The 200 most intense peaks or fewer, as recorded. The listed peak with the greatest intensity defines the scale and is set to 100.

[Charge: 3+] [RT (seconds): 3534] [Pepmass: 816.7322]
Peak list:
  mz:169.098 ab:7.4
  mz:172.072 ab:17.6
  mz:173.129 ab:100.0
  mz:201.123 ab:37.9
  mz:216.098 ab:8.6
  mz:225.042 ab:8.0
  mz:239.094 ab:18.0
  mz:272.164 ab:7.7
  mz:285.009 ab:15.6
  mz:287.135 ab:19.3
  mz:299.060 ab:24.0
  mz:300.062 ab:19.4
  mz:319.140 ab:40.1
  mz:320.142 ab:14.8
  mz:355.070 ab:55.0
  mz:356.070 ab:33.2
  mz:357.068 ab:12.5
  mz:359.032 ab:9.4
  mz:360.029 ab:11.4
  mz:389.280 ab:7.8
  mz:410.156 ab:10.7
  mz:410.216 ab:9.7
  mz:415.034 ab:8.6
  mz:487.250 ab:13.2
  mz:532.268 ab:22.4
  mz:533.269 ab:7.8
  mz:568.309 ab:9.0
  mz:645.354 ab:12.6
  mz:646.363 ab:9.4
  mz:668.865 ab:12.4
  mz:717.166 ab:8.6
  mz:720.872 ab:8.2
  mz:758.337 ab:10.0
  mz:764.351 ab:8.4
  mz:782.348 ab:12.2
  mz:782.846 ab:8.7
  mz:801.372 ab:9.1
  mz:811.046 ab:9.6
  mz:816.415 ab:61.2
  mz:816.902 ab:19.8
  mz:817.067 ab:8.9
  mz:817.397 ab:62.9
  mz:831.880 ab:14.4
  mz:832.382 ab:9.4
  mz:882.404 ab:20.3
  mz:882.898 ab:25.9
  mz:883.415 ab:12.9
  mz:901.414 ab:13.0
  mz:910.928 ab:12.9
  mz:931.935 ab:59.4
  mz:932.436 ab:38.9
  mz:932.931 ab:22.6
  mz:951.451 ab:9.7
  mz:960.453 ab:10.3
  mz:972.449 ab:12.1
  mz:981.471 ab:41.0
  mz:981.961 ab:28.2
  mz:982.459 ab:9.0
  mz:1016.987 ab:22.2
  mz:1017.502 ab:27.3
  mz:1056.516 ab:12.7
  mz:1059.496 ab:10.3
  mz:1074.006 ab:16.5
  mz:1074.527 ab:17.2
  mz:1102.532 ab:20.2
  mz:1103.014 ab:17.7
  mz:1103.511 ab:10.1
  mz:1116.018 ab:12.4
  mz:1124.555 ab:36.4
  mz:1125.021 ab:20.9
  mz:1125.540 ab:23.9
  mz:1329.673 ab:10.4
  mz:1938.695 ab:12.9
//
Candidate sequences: {"TVTNAVVTVPAYFNDSQRQATK plus a calcium ion in place of two protons (+37.947 Da), site not determined": "low"}
Observed mass: 2447.175 Da
Fragment ions: a2 = 173.129, b2 = 201.123, internal TNA = 287.135, b5 = 487.250, b6-H2O = 568.309, y13 2+ = 782.348, y13 2+ isotope = 782.846, prec-NH3 3+ = 811.046, y14 2+ = 831.880, y14 2+ isotope = 832.382, y15 2+ = 882.404, y15 2+ isotope = 882.898, y16 2+ = 931.935, y16 2+ isotope = 932.436, y16 2+ 2nd isotope = 932.931, y17 2+ = 981.471, y18 2+ = 1016.987, y19 2+ = 1074.006, y20-NH3 2+ = 1116.018

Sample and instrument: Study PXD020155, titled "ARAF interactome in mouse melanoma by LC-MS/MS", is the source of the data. Sample organism: Mus musculus. enzyme=trypsin. Instrument = Q Exactive HF-X; fragmentation = HCD.